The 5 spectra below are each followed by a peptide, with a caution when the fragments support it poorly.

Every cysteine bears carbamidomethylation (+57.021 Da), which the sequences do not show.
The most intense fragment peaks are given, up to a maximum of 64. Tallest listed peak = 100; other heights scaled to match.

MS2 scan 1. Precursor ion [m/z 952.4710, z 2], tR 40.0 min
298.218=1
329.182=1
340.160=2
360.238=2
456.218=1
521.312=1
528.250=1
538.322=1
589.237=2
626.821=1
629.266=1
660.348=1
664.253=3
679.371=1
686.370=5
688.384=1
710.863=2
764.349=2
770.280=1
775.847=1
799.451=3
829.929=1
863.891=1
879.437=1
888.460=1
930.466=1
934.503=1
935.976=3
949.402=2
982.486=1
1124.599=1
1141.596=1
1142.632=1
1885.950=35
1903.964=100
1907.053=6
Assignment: QTQFEEWGVIGGPDKGR (0.90)
Formula: C84H126N24O27 | Observed mass: 1902.927 Da
Annotation:
b3-H2O	340.16
y3	360.24
y12-H2O++	626.82
y7	686.37
y8	799.45
y16-H2O++	879.44
y16++	888.46
b7	949.40
y11-NH3	1124.60
y11	1141.60

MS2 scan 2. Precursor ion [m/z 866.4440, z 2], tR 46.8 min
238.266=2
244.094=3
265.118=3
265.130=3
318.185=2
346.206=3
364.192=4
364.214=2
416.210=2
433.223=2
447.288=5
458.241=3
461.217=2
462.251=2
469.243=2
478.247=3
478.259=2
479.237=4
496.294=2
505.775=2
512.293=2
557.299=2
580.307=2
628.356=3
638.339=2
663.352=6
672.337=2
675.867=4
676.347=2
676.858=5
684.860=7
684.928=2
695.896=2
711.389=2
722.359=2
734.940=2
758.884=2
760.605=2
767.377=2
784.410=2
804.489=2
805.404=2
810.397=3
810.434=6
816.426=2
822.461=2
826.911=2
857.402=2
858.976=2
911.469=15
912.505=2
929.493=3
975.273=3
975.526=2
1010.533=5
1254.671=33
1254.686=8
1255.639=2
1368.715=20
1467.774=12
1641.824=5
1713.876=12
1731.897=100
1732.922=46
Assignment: TYVNPFVTFTDSGRK (0.99)
Formula: C79H118N20O24 | Observed mass: 1730.873 Da
Annotation:
b2	265.12
b3	364.19
b4-NH3	461.22
y9++	505.78
y6	663.35
y12-NH3++	676.35
y12++	684.86
b6	722.36
y7	810.43
y8	911.47
y9	1010.53
y11	1254.67
y12	1368.72
y13	1467.77
p	1731.90

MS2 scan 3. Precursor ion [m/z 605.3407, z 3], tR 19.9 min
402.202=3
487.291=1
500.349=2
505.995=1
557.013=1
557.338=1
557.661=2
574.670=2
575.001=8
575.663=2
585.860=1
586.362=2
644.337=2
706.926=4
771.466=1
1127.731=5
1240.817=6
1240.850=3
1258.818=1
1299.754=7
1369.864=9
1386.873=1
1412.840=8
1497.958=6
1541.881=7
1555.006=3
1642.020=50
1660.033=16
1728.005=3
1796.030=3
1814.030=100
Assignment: SSVQLEPLLPFPLVM[Oxidation]K (0.60); or anything else (0.40)
Observed mass: 1813.000 Da
Annotation:
b4	402.20
y10++	585.86
b6	644.34
y12++	706.93
y11	1299.75
y12	1412.84
p	1814.03

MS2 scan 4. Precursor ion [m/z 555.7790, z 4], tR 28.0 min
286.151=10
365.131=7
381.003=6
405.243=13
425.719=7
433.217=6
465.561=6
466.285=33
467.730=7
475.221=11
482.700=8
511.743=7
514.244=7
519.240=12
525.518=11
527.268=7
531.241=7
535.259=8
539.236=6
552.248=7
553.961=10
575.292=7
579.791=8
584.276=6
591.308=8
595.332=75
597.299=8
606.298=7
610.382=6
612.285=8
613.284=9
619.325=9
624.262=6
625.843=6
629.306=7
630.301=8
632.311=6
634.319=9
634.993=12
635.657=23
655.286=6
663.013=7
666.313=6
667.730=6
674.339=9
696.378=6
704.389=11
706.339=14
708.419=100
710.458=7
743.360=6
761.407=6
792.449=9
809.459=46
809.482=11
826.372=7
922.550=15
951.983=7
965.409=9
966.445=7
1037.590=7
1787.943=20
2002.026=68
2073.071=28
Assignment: FAVDEHNKNENLTLEYKR (0.90)
Formula: C97H150N28O32 | Observed mass: 2219.087 Da
Annotation:
y6++	405.24
b4	433.22
y3	466.29
b10-NH3++	584.28
y4	595.33
y15+++	634.99
y11++	704.39
b12++	706.34
y5	708.42
y12++	761.41
y6-NH3	792.45
y6	809.46
y7	922.55
y15++	951.98
y14	1787.94
y16	2002.03
y17	2073.07

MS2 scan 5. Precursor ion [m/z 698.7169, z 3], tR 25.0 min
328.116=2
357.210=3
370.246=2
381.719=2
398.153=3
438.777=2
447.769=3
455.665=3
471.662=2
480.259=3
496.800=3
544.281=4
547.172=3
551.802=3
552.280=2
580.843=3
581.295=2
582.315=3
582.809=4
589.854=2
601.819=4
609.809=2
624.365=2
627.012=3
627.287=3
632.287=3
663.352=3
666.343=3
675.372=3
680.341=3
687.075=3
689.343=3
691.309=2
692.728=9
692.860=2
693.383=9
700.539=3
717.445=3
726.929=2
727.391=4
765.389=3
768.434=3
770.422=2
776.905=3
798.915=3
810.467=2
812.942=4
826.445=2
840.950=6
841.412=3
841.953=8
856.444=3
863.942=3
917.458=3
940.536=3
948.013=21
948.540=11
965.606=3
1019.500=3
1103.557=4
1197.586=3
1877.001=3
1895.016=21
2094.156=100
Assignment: AKTLGATHIVNAAKEDAVER (0.90)
Formula: C89H152N28O30 | Observed mass: 2093.129 Da
Annotation:
b8-H2O++	381.72
b10++	496.80
p-H2O+++	692.73
y14++	776.91
y16++	840.95
y8	917.46
y18++	948.01
y18-H2O	1877.00
y18	1895.02
p	2094.16

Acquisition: The sample originates from Arabidopsis thaliana. The sample: material: seedlings; time: 10 days; extract: anti-GFP immunoprecipitation. The enzyme used for digestion was trypsin. How were the spectra acquired? On timsTOF Pro, using CID.